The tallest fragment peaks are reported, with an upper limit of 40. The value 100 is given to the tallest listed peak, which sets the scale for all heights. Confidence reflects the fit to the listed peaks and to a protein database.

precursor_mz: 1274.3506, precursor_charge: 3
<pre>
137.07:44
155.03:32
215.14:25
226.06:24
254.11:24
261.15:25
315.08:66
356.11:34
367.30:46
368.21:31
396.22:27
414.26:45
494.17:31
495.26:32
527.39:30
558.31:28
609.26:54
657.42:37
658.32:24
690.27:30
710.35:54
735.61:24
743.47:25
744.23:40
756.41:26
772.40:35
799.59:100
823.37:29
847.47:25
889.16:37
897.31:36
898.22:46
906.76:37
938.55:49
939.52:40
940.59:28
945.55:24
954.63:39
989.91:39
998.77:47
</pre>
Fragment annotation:
155.03  y1 +K(+8.01)
254.11  y2 +V
367.30  y3 +L
495.26  y4 +Q
609.26  y5 +N
710.35  y6 +T
823.37  y7 +L
938.55  y8 +D
315.08  b3 +ENA
414.26  b4 +V
527.39  b5 +L
690.27  b6 +Y
735.61  b13^2
799.59  b14^2 +Q
906.76  b16^2 +IT
998.77  b18^2 +LA
137.07  y1-H2O
226.06  b2-H2O
396.22  b4-H2O
Leading candidate: ENAVLYK(+8.01)PTFLANQITLALMQGLDTEDLTNQLVK(+8.01)
Chance of being right: 90%
Monoisotopic mass: 3820.0303 Da
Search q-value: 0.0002
Protein's organism: Saccharomyces cerevisiae
Measured neutral mass: 3820.030 Da
Residues the ladder does not order: E1-A3, K7-N13, I15-T16, L17-A18, L19-E26

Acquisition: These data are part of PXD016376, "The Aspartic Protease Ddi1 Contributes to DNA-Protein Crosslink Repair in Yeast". Biological source: Saccharomyces cerevisiae. Conditions of this sample: material: chromatin fraction. Proteolysis: trypsin. Fragmentation was carried out by HCD, with Orbitrap Fusion as the instrument. Low-resolution MS/MS; allow 0.5 m/z on fragment masses.